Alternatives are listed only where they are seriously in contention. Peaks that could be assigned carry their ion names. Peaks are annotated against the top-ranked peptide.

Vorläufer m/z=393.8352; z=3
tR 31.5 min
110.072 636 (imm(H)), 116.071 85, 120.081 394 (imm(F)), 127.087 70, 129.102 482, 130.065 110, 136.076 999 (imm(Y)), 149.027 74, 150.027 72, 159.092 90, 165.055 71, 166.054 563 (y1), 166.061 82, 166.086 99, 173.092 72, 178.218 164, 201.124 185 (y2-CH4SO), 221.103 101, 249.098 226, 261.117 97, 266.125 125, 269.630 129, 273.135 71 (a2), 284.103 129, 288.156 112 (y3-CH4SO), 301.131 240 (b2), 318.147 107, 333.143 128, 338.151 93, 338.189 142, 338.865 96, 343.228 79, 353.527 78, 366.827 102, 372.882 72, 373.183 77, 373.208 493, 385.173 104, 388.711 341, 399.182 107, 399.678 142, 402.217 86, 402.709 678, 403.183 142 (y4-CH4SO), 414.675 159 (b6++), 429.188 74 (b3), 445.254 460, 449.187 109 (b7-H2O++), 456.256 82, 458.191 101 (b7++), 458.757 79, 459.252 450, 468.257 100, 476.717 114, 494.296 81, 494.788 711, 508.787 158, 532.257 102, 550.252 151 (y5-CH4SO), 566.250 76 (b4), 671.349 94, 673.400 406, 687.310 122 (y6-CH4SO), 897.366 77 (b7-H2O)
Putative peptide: YHQHFDSVM[Oxidation] (high, 99%)
PTMs: oxidation on M9; Elemental formula: C52H70N14O16S; Mass error: +1.9 ppm; Share of listed intensity explained: 34%; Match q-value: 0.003; From protein: MOB kinase activator 1A (MOB1A, Q9H8S9); Species: Homo sapiens; Observed mass: 1178.484 Da

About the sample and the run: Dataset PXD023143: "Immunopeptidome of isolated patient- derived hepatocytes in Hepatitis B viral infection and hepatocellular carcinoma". The specimen is from Homo sapiens. The sample: extract: HLA-I bound peptides (immunoprecipitation). No enzymatic digestion preceded the measurement of these peptides. Fragmentation was carried out by HCD, with Orbitrap Fusion Lumos as the instrument.